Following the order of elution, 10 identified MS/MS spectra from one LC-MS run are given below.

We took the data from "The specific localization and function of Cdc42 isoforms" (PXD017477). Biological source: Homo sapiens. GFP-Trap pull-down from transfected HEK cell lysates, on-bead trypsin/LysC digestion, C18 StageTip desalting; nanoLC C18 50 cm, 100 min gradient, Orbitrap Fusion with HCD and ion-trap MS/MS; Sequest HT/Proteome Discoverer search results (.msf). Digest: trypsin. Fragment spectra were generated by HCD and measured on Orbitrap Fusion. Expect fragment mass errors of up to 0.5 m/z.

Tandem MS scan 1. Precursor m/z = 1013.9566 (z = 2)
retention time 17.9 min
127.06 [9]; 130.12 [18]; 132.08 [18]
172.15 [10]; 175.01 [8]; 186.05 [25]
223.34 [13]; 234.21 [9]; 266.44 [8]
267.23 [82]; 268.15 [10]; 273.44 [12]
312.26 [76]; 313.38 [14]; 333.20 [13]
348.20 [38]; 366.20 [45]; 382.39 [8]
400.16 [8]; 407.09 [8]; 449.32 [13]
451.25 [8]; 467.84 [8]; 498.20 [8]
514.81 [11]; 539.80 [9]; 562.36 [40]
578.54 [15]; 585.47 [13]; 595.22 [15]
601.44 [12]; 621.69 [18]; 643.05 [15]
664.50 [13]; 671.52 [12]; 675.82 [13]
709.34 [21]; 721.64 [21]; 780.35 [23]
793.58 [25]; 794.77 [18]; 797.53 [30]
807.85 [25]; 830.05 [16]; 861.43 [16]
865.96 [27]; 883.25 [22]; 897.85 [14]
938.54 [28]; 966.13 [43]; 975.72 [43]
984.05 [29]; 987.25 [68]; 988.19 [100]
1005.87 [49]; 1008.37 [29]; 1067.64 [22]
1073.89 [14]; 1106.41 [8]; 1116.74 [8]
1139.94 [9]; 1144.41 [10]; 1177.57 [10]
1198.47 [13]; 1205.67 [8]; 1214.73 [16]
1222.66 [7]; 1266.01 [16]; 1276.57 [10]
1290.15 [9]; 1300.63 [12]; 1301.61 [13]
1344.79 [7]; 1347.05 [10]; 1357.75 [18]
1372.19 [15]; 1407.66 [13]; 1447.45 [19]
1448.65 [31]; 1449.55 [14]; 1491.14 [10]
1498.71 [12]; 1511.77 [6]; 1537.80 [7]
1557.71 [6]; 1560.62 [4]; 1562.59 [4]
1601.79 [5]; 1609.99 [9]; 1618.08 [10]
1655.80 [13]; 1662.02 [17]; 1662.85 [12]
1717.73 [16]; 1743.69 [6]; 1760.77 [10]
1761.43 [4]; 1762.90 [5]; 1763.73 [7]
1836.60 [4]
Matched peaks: 175.01 y1, 312.26 y2, 498.20 y4, 595.22 y5, 709.34 y6, 938.54 y9, 1067.64 y10, 1344.79 y12, 1447.45 y13, 1560.62 y14, 1662.02 y15, 1760.77 y16, 267.23 b2, 366.20 b3, 797.53 b7, 1743.69 y16-NH3, 348.20 b3-H2O, 449.32 b4-H2O, 562.36 b5-H2O, 1300.63 b12-H2O, 1301.61 b12-NH3, 1511.77 b14-H2O, 780.35 y7 or b7-NH3, 1005.87 p-NH3++, 1662.85 y15 13C
Peptide: HEVTICNYEASANPADHR (prob. 0.90)
Protein's organism: Homo sapiens

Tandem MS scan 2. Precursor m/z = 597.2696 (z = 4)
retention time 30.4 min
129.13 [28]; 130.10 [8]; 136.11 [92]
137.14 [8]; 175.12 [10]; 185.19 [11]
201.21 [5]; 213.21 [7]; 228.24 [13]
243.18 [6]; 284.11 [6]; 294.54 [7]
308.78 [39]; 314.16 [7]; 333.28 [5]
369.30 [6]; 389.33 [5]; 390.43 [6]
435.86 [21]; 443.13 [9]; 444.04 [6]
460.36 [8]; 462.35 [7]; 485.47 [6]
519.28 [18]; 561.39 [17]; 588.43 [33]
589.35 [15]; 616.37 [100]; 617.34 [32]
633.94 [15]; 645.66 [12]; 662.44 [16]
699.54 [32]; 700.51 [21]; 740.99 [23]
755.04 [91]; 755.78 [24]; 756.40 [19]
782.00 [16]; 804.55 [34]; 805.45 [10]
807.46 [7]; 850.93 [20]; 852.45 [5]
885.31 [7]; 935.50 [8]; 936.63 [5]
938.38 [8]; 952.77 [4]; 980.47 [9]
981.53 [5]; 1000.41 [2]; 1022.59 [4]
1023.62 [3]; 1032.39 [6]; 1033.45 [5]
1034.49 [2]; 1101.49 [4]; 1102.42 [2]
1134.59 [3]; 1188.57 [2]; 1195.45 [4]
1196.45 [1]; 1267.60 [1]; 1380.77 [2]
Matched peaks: 175.12 y1, 333.28 y3, 462.35 y4, 519.28 y5, 616.37 y6, 308.78 y6++, 390.43 y7++, 1000.41 y18++, 885.31 b7, 443.13 b7++, 1032.39 b8, 1195.45 b9, 633.94 b10++, 662.44 b11++, 1380.77 b12, 755.04 b13++, 804.55 b14++, 369.30 b3-H2O, 136.11 imm(Y), 617.34 y6 13C, 1196.45 b9 13C
Peptide: TREEECHFYAGGQVYPGEASR (prob. 0.90)
Protein's organism: Homo sapiens

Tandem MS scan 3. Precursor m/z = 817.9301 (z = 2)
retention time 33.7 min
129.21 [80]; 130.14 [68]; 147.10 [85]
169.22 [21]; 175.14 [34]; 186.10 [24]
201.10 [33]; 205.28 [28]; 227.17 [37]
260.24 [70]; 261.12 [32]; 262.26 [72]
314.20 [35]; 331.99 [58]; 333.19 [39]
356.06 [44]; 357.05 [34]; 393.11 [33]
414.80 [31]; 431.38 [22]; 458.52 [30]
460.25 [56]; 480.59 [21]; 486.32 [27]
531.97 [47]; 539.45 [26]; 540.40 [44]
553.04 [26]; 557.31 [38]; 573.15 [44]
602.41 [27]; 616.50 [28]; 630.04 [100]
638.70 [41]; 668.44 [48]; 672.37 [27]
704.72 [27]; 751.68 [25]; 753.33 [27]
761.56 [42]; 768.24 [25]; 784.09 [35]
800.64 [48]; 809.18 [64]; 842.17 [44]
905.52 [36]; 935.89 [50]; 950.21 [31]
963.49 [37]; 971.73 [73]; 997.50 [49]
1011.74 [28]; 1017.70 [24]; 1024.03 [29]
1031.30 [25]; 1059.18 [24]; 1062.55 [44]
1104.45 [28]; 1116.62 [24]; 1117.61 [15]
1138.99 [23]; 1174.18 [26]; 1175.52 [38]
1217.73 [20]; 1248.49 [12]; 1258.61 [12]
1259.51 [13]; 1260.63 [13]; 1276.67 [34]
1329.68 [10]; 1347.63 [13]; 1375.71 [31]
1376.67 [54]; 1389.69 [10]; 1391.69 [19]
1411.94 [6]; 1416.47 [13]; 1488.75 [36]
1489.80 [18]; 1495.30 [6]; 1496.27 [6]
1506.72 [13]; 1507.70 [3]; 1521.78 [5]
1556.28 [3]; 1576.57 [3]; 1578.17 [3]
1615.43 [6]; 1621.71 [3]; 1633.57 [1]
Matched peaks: 147.10 y1, 260.24 y2, 460.25 y4, 672.37 y6, 800.64 y7, 1391.69 y13, 963.49 b9, 1062.55 b10, 531.97 b10++, 1175.52 b11, 1276.67 b12, 1375.71 b13, 1488.75 b14, 129.21 y1-H2O, 227.17 b2-NH3, 314.20 b3-NH3, 602.41 b6-NH3, 1258.61 b12-H2O, 1259.51 b12-NH3, 431.38 a4, 1347.63 a13, 809.18 p-H2O++, 1260.63 b12-NH3 13C, 1489.80 b14 13C
Peptide: SRSQGCSEQVLTVLK (prob. 0.90)
Protein's organism: Homo sapiens

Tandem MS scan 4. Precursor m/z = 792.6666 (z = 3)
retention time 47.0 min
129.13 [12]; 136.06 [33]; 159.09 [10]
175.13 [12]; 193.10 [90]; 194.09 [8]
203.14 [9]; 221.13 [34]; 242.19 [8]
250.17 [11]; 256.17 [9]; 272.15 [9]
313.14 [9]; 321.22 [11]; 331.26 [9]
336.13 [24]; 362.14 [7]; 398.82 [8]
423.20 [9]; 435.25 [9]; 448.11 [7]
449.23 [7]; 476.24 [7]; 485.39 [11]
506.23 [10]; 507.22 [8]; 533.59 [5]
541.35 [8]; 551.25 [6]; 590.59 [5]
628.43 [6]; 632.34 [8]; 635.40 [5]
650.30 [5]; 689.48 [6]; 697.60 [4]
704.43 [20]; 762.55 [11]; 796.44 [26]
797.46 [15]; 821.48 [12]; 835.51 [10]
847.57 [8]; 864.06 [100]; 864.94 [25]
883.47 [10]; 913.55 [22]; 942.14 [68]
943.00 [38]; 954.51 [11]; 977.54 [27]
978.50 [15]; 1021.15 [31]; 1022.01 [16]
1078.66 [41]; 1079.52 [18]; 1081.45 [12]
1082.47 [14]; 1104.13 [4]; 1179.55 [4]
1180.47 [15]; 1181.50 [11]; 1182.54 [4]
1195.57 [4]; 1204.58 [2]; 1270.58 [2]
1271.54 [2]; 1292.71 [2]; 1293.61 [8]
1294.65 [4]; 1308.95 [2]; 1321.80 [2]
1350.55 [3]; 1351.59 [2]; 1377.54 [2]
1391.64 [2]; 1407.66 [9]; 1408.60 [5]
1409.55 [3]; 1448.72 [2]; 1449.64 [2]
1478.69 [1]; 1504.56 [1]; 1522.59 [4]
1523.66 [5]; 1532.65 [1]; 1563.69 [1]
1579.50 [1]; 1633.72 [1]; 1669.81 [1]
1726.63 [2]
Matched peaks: 250.17 y2, 321.22 y3, 435.25 y4, 506.23 y5, 635.40 y6, 821.48 y7, 1293.61 y11, 1350.55 y12, 1407.66 y13, 704.43 y13++, 1522.59 y14, 1669.81 y15, 835.51 y15++, 1726.63 y16, 864.06 y16++, 913.55 y17++, 942.14 y18++, 628.43 y18+++, 977.54 y19++, 1021.15 y20++, 1078.66 y21++, 221.13 b2, 336.13 b3, 423.20 b4, 551.25 b6, 650.30 b7, 485.39 b10++, 129.13 y1-H2O, 203.14 b2-H2O, 476.24 b5-H2O, 632.34 b7-H2O, 1180.47 b13-NH3, 193.10 a2, 136.06 imm(Y), 159.09 imm(W), 1181.50 b13-NH3 13C, 1294.65 y11 13C, 1351.59 y12 13C, 1408.60 y13 13C
Peptide: GYDSAGVGFDGGNDKDWEANACK (prob. 0.90)
Protein's organism: Homo sapiens

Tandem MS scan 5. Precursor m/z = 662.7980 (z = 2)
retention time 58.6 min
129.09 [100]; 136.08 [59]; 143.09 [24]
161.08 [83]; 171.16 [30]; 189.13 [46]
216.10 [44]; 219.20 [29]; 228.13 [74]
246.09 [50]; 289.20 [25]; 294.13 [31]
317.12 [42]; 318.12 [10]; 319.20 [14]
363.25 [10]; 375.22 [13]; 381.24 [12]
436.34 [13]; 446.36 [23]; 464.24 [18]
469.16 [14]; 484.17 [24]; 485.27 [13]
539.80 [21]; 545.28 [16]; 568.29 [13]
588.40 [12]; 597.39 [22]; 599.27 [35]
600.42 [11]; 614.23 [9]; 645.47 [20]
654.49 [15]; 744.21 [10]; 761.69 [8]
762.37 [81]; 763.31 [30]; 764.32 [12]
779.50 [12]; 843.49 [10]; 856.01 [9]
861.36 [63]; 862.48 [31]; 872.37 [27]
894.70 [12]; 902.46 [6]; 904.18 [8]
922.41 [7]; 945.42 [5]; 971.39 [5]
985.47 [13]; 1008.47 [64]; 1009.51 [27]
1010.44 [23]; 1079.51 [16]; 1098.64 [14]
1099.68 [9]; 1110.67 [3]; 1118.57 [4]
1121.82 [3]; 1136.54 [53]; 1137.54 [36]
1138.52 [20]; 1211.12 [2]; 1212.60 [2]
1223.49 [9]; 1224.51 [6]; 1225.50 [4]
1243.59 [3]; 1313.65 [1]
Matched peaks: 294.13 y2, 381.24 y3, 484.17 y4, 599.27 y5, 762.37 y6, 861.36 y7, 1008.47 y8, 1079.51 y9, 1136.54 y10, 1223.49 y11, 189.13 b2, 246.09 b3, 317.12 b4, 464.24 b5, 363.25 y3-H2O, 1118.57 y10-H2O, 171.16 b2-H2O, 228.13 b3-H2O, 545.28 b6-H2O, 161.08 a2, 289.20 a4, 136.08 imm(Y), 600.42 y5 13C, 763.31 y6 13C, 862.48 y7 13C, 1009.51 y8 13C, 1137.54 y10 13C, 1224.51 y11 13C
Peptide: TSGAFVYDCSKF (prob. 0.90)
Protein's organism: Homo sapiens

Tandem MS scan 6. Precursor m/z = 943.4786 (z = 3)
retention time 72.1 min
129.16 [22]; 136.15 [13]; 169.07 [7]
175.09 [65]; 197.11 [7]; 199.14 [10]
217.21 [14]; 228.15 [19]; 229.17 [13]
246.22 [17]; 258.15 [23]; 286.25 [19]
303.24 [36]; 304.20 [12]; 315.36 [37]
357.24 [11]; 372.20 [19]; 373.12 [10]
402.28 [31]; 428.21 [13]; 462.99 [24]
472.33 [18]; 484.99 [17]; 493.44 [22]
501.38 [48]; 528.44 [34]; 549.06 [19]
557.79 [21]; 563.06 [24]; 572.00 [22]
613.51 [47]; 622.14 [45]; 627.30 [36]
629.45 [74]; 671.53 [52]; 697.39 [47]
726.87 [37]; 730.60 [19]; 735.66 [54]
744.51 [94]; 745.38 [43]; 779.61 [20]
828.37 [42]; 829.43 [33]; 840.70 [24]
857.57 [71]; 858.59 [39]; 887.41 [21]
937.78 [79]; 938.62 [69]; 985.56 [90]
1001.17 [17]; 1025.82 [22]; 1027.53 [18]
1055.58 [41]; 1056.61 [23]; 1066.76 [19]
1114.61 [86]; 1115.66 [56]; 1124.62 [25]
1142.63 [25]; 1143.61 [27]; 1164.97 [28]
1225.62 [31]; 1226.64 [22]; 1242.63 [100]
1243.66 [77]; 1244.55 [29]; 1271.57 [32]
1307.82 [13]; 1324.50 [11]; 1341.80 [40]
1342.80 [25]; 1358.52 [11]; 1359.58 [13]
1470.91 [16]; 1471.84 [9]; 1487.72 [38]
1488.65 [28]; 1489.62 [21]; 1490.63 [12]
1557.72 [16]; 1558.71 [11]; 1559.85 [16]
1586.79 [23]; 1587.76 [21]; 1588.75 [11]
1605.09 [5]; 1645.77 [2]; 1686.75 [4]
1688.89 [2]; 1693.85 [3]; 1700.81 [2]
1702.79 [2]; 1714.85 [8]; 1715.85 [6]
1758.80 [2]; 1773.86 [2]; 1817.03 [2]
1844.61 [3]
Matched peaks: 697.39 y6, 1242.63 y11, 622.14 y11++, 1487.72 y13, 744.51 y13++, 1714.85 y15, 1027.53 y18++, 428.21 b4, 501.38 b9++, 1114.61 b10, 671.53 b12++, 1586.79 b14, 1715.85 b15, 1066.76 b19++, 129.16 y1-H2O, 1225.62 y11-NH3, 1142.63 y20-H2O++, 1001.17 b18-H2O++, 557.79 b10++ or y10++, 1341.80 b24++ or b12, 937.78 p-H2O+++, 1115.66 b10 13C, 1226.64 y11-NH3 13C, 1243.66 y11 13C, 1488.65 y13 13C, 1587.76 b14 13C
Peptide: QADIVTFPEINLMNESSELHTQLAK (prob. 0.90)
Elemental formula: C123H198N32O42S
Intensity explained: 38%
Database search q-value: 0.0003
Protein's organism: Homo sapiens

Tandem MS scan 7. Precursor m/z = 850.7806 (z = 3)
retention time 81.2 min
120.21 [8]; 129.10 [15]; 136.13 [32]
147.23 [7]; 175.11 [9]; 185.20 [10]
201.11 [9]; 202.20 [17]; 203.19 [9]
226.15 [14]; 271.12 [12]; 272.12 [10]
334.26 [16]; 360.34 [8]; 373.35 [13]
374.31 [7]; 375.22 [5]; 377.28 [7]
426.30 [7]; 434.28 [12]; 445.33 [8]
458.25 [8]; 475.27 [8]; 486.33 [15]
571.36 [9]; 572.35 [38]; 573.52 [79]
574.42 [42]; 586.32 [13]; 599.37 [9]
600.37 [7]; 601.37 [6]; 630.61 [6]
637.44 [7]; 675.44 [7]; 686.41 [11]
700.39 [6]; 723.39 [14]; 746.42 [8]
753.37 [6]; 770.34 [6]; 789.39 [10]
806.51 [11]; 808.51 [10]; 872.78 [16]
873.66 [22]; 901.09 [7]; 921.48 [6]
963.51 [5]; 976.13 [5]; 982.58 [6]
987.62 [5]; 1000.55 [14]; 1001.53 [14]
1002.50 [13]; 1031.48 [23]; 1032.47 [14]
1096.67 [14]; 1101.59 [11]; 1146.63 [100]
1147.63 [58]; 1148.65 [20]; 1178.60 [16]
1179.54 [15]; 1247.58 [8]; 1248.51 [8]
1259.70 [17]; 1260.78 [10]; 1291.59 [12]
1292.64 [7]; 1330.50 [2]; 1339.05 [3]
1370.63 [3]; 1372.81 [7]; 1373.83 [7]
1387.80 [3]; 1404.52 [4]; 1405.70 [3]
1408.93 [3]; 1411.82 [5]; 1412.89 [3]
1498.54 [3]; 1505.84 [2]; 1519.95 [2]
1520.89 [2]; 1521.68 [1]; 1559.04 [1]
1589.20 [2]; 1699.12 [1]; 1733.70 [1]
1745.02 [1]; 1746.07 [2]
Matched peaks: 147.23 y1, 675.44 y6, 746.42 y7, 1146.63 y11, 1259.70 y12, 630.61 y12++, 1372.81 y13, 458.25 y13+++, 1519.95 y14, 1745.02 y16, 334.26 b3, 806.51 b8, 1031.48 b10, 1178.60 b11, 1291.59 b12, 129.10 y1-H2O, 201.11 y2-NH3, 789.39 b8-NH3, 637.44 b12-H2O++, 377.28 a4, 434.28 y4 or a5, 120.21 imm(F), 136.13 imm(Y), 1032.47 b10 13C, 1147.63 y11 13C, 1260.78 y12 13C, 1292.64 b12 13C, 1373.83 y13 13C, 1520.89 y14 13C
Peptide: LGYAGNTEPQFIIPSCIAIKESAK (prob. 0.90)
Protein's organism: Homo sapiens

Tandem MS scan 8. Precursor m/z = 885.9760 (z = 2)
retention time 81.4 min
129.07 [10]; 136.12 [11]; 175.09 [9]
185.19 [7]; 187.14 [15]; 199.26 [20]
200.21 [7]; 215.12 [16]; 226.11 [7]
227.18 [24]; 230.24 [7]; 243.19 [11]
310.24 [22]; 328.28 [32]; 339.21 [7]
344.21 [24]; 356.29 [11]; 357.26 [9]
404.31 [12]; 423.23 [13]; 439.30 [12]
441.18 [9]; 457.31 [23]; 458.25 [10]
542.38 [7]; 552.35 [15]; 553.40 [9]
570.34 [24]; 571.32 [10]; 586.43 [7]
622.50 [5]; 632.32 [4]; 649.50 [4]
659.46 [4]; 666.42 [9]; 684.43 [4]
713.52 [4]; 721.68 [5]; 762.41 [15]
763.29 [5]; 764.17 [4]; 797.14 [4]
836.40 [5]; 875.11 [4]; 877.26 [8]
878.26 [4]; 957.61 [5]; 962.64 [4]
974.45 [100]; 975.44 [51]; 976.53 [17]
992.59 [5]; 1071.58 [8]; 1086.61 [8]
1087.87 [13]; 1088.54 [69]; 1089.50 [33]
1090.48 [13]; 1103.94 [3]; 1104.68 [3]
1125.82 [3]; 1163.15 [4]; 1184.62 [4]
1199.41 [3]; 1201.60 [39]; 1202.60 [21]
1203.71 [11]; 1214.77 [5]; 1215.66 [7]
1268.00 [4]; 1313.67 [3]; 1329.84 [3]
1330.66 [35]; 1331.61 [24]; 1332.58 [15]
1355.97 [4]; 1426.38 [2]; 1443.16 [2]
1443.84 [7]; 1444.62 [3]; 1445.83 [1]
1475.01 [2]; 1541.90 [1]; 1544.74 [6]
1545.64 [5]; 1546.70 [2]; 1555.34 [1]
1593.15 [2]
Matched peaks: 175.09 y1, 404.31 y3, 659.46 y6, 762.41 y7, 439.30 y8++, 974.45 y9, 1088.54 y10, 1201.60 y11, 1330.66 y12, 1443.84 y13, 1544.74 y14, 227.18 b2, 328.28 b3, 441.18 b4, 570.34 b5, 1071.58 y10-NH3, 1184.62 y11-NH3, 1313.67 y12-NH3, 310.24 b3-H2O, 423.23 b4-H2O, 552.35 b5-H2O, 992.59 b9-NH3, 199.26 a2, 542.38 a5, 877.26 p-H2O++, 763.29 y7 13C, 975.44 y9 13C, 1089.50 y10 13C, 1202.60 y11 13C, 1331.61 y12 13C, 1545.64 y14 13C
Peptide: LITIEINPDCAAITQR (prob. 0.90)
Protein's organism: Homo sapiens

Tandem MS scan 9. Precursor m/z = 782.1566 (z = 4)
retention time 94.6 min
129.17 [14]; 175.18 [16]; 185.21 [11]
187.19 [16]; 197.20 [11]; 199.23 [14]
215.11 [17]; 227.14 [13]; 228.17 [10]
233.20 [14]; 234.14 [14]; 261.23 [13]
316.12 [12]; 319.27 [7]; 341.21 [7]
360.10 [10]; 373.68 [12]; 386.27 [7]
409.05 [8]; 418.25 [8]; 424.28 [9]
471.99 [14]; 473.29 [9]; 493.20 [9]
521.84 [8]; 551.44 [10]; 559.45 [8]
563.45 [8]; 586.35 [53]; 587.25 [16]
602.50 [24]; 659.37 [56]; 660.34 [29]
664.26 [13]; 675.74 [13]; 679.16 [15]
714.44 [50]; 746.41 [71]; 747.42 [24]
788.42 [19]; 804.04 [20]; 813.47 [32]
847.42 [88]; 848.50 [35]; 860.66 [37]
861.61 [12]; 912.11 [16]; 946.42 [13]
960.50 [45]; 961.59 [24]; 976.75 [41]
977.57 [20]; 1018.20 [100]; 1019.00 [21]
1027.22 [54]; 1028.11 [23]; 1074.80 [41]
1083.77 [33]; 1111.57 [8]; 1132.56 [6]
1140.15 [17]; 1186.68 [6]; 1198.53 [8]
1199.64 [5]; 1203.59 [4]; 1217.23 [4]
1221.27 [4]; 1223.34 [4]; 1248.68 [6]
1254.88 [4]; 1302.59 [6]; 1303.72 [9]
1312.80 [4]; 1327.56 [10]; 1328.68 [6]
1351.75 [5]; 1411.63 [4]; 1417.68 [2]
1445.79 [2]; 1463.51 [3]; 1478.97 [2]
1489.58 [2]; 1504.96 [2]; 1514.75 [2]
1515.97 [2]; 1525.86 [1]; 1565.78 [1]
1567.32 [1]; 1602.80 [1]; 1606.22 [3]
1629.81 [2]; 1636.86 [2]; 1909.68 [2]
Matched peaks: 175.18 y1, 473.29 y4, 659.37 y6, 746.41 y7, 373.68 y7++, 847.42 y8, 424.28 y8++, 960.50 y9, 1303.72 y12, 319.27 b3, 418.25 b4, 788.42 b7, 1478.97 b13, 804.04 b14++, 860.66 b15++, 912.11 b16++, 976.75 b17++, 1027.22 b18++, 1083.77 b19++, 1140.15 b20++, 1327.56 b24++, 341.21 y3-H2O, 1217.23 y22-H2O++, 1018.20 b18-H2O++, 1074.80 b19-H2O++, 602.50 y5 or b16-H2O+++, 660.34 y6 13C, 747.42 y7 13C, 848.50 y8 13C, 961.59 y9 13C
Peptide: NFGVEKIPQSHIQQICETILTSGENLAR (prob. 0.90)
Protein's organism: Homo sapiens

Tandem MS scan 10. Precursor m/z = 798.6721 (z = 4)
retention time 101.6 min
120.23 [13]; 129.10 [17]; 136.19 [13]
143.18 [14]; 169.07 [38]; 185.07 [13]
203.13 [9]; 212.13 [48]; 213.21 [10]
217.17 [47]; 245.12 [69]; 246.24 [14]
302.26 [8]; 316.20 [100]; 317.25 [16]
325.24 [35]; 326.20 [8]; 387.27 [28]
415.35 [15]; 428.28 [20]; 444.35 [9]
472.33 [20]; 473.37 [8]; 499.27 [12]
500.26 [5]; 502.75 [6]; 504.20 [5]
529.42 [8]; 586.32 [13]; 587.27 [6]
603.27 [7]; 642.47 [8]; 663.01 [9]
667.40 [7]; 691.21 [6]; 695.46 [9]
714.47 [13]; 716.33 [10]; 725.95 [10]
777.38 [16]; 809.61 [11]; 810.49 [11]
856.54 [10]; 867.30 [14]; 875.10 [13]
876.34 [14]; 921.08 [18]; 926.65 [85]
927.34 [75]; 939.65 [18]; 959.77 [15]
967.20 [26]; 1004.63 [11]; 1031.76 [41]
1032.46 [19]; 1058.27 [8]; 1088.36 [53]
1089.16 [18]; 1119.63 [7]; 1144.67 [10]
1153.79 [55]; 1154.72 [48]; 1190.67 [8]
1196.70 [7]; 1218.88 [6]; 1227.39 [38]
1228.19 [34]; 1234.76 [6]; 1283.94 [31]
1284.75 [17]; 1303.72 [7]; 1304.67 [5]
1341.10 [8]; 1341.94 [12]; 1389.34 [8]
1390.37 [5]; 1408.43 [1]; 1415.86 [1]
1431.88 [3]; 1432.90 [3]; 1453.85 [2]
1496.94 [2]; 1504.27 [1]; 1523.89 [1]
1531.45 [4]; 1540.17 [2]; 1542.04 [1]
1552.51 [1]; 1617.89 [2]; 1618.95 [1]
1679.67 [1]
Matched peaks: 777.38 y6, 876.34 y7, 1004.63 y8, 502.75 y8++, 1119.63 y9, 1190.67 y10, 1303.72 y11, 1431.88 y12, 716.33 y12++, 1617.89 y14, 809.61 y14++, 967.20 y17++, 1031.76 y18++, 1088.36 y19++, 725.95 y19+++, 1153.79 y20++, 1227.39 y21++, 1283.94 y22++, 856.54 y22+++, 1341.10 y23++, 1389.34 y24++, 926.65 y24+++, 959.77 y25+++, 245.12 b2, 316.20 b3, 415.35 b4, 472.33 y3-NH3, 1144.67 y20-H2O++, 217.17 a2, 387.27 a4, 120.23 imm(F), 473.37 y3-NH3 13C, 1304.67 y11 13C, 1432.90 y12 13C, 1618.95 y14 13C
Peptide: LMAVPNLFMLETVDSVKLADKVNSSWQR (prob. 0.99)
Elemental formula: C142H231N37O42S2
Intensity explained: 52%
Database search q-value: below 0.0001
Protein's organism: Homo sapiens